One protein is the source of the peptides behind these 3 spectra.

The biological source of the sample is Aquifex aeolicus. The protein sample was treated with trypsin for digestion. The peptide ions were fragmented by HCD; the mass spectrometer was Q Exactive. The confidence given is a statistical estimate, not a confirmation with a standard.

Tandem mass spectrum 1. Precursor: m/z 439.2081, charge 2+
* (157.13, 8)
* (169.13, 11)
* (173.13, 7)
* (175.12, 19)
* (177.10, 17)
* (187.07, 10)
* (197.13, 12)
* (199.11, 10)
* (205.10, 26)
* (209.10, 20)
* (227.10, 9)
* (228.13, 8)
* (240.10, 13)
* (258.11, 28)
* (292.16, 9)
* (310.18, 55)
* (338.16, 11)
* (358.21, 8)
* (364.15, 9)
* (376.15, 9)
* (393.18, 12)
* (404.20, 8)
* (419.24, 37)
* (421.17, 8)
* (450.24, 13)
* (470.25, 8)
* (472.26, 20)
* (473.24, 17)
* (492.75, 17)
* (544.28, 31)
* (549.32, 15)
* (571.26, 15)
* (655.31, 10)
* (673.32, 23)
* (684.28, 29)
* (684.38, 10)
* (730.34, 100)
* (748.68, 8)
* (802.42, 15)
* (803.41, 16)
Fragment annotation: [(310.18, "y2"), (473.24, "y3"), (544.28, "y4"), (673.32, "y5"), (730.34, "y6"), (205.10, "b2"), (292.16, "y2-H2O"), (655.31, "y5-H2O"), (177.10, "a2"), (240.10, "int. GEA-H2O"), (258.11, "int. GEA"), (364.15, "int. EAY"), (421.17, "int. GEAY")]
Proposed peptide: FGEAYYK, confident

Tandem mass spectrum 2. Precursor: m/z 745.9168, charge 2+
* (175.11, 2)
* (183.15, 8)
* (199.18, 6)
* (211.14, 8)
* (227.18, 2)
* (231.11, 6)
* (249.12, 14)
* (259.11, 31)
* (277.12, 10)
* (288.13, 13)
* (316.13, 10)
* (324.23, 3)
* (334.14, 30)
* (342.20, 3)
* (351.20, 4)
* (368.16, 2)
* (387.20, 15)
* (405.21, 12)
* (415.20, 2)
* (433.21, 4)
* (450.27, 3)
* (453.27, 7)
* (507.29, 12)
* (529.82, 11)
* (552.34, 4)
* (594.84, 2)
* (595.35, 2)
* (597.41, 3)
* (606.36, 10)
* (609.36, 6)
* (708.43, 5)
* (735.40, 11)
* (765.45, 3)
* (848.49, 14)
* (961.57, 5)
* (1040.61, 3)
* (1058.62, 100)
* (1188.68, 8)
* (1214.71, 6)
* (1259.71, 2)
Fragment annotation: [(351.20, "y3"), (450.27, "y4"), (507.29, "y5"), (606.36, "y6"), (735.40, "y7"), (848.49, "y8"), (961.57, "y9"), (1058.62, "y10"), (529.82, "y10++"), (1214.71, "y12"), (277.12, "b2"), (334.14, "b3"), (433.21, "b4"), (1040.61, "y10-H2O"), (259.11, "b2-H2O"), (316.13, "b3-H2O"), (415.20, "b4-H2O"), (249.12, "a2"), (405.21, "a4"), (183.15, "int. PL-CO"), (199.18, "int. LI-CO"), (211.14, "int. PL"), (227.18, "int. LI"), (324.23, "int. PLI"), (342.20, "int. IEV"), (453.27, "int. PLIE"), (552.34, "int. PLIEV"), (609.36, "int. PLIEVG")]
Proposed peptide: EFGVPLIEVGVGFK, confident

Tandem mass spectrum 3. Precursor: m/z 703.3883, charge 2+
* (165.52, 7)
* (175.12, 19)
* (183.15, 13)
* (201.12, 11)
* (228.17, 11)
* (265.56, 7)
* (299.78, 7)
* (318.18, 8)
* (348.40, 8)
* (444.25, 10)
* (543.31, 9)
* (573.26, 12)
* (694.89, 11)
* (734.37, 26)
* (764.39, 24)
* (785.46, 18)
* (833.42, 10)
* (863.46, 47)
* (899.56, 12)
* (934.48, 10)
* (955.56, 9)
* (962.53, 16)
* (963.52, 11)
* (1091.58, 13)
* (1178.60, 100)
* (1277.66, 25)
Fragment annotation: [(175.12, "y1"), (764.39, "y6"), (863.46, "y7"), (962.53, "y8"), (1091.58, "y9"), (1178.60, "y10"), (1277.66, "y11"), (228.17, "b2"), (444.25, "b4"), (543.31, "b5"), (955.56, "b9"), (694.89, "precursor-NH3++")]
Proposed peptide: KVSEVVAEIFER, confident

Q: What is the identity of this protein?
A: Phosphoglucomutase/phosphomannomutase (pmu, O66791).

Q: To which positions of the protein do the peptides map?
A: EFGVPLIEVGVGFK (334-347), KVSEVVAEIFER (397-408), FGEAYYK (409-415).

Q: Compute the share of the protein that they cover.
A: Together they cover 33 out of 499 residues (7%).